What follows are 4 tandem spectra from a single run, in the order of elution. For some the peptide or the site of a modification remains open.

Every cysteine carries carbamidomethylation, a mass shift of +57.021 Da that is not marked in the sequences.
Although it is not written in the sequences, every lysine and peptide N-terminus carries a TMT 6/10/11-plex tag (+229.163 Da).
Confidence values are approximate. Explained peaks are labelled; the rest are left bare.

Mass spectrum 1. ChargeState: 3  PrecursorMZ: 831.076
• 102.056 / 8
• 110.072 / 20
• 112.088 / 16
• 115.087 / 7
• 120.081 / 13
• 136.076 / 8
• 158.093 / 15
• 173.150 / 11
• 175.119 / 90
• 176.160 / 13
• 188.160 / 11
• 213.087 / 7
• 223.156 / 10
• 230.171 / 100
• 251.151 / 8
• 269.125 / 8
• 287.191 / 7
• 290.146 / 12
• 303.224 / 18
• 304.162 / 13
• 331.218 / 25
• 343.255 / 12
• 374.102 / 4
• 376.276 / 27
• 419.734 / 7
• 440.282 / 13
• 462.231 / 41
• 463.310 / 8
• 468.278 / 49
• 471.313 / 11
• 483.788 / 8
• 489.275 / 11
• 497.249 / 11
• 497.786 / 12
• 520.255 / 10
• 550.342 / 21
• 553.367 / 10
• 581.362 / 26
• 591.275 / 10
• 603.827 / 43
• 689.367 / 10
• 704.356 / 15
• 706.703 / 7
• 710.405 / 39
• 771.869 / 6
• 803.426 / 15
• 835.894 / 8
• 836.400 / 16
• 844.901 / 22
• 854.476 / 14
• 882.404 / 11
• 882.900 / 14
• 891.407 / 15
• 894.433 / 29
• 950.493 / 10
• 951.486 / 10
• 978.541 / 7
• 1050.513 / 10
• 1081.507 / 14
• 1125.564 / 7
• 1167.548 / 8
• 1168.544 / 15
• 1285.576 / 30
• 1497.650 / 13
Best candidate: no peptide assigned

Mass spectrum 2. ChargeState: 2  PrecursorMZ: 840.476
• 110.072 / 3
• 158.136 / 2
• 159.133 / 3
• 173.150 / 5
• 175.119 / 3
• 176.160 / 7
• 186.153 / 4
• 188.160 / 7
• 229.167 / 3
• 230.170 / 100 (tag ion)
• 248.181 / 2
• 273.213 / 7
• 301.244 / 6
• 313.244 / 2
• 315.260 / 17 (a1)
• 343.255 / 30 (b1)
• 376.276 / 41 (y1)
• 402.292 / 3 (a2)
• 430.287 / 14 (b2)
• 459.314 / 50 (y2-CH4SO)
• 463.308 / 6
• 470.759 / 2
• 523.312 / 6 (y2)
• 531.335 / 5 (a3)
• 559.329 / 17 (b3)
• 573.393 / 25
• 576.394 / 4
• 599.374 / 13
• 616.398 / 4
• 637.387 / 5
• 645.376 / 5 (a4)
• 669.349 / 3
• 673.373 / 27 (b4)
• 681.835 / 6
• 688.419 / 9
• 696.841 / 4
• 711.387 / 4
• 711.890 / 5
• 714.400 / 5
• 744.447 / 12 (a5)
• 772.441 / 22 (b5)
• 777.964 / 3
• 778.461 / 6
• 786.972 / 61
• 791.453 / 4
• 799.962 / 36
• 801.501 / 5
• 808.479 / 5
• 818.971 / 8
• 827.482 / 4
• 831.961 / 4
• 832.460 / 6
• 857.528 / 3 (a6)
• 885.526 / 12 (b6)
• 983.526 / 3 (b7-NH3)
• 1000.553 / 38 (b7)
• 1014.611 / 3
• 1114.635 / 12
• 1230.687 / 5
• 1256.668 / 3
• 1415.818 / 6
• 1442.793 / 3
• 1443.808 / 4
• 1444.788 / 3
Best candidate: LSENVIDRM(ox)K selected as M+1 - good, 90%
Organism: Mus musculus

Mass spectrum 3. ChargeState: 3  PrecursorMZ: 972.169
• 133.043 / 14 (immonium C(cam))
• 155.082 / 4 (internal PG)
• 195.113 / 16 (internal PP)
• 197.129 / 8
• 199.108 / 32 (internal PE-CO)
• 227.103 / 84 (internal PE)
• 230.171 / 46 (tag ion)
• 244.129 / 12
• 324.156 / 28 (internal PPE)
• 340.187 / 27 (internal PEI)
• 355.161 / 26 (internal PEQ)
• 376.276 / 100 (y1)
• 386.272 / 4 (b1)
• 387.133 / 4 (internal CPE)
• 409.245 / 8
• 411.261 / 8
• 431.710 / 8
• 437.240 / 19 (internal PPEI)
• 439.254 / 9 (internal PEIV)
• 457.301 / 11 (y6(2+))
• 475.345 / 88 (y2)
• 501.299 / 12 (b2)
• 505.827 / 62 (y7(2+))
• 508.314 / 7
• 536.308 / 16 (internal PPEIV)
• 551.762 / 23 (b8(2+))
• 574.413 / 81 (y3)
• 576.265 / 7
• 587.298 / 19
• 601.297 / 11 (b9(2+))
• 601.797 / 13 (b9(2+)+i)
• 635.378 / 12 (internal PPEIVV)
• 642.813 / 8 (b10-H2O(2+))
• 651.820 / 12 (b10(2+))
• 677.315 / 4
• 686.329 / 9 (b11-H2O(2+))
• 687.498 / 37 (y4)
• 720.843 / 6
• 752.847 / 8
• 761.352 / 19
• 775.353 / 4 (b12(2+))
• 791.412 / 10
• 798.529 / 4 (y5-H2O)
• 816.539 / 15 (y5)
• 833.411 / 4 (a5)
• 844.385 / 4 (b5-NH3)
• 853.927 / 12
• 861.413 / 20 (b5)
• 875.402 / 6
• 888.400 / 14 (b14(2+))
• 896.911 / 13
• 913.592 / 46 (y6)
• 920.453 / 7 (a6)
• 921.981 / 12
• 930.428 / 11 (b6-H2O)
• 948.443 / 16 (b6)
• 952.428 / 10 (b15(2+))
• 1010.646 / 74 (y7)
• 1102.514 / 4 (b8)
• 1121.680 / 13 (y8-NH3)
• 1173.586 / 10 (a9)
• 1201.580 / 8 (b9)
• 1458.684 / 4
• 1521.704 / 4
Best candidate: RDCAESPGVTSCPEQPPEIVVK selected as M+1 - firm, 99%
Organism: Mus musculus

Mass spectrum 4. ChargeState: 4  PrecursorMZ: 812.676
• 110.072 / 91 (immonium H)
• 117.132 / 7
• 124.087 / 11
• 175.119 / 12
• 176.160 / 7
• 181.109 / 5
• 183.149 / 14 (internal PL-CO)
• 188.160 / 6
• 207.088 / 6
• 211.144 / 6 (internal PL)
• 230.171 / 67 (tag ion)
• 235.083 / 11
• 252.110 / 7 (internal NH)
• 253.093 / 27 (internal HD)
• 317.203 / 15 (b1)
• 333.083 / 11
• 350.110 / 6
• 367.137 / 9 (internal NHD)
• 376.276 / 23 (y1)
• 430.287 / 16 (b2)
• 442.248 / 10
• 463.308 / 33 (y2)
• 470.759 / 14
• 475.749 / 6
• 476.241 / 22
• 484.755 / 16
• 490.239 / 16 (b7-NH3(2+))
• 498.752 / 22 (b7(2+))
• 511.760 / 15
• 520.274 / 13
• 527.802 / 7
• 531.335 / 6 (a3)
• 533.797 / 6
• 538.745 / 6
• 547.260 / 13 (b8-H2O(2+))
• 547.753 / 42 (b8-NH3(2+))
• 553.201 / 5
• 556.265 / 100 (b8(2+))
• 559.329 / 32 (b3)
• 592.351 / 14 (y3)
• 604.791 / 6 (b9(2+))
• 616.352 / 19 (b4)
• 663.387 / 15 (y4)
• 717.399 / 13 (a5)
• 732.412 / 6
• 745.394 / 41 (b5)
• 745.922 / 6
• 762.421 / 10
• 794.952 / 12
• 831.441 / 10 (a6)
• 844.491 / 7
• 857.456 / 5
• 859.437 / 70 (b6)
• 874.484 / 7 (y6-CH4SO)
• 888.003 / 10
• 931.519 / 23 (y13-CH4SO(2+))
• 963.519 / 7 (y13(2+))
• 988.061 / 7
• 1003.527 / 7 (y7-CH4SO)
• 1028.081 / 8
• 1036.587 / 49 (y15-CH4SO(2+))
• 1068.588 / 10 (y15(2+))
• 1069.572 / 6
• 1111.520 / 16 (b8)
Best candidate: SLEGENHDPLSSVVKEEQM(ox)AESK selected as M+1 - firm, 99%
Organism: Mus musculus

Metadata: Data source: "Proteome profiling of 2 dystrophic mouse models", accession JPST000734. Derived from Mus musculus. Conditions of this sample: strain: C57BL/6 background; material: tibialis anterior muscle; health: mixed: healthy and Duchenne muscular dystrophy models; time: 16 weeks of age; multiplexed genotypes: wild type, mdx, mdx52 (3 mice each); fraction: IEF fraction 41. Protease for the digest: trypsin. Spectra were recorded on Q Exactive using HCD fragmentation.